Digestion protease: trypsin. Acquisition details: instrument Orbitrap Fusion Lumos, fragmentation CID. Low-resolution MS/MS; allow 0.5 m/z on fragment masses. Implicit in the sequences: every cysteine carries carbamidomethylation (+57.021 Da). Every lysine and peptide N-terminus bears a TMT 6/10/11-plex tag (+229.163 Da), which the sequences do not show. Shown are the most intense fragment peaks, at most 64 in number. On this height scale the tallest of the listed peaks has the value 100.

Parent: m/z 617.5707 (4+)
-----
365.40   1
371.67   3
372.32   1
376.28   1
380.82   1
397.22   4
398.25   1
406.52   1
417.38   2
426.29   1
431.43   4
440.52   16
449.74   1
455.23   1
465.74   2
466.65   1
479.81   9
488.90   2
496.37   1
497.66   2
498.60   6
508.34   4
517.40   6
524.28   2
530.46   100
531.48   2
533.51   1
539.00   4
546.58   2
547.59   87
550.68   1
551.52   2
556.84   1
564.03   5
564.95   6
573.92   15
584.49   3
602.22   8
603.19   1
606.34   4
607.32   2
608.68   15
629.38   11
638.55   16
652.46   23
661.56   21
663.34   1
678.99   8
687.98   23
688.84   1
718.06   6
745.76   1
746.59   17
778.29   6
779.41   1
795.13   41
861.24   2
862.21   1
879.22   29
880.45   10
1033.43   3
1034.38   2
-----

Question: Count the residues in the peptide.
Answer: 19 residues long.

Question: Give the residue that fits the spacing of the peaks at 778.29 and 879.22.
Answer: The observed gap, 100.93, agrees with the residue mass of threonine (T), 101.05.

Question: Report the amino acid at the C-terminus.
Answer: Lysine, K.

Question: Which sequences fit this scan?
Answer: SMGTGDTPGLEVPSS(ph)PLRK
Assignment confidence: 95%

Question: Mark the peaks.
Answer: 530.46: y_12+++; 547.59: y_7++; 795.13: y_12++; 879.22: b_7; 652.46: y_9-H2O++; 687.98: b_12++; 661.56: y_9++; 746.59: y_11++; 638.55: b_11++; 573.92: b_10++; 629.38: b_11-H2O++; 678.99: b_12-H2O++; 564.95: b_10-H2O++; 517.40: b_9++; 778.29: b_6; 508.34: b_9-H2O++; 606.34: b_4; 1033.43: b_9; 371.67: y_4++; 1034.38: b_9 isotope; 607.32: b_4 isotope; 779.41: b_6 isotope

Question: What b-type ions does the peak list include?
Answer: b4, b6, b7, b9, b10, b11 and b12.

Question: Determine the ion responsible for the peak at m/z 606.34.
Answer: For m/z 606.34, the assignment is b_4: the first 4 residues (SMGT), charge 1+.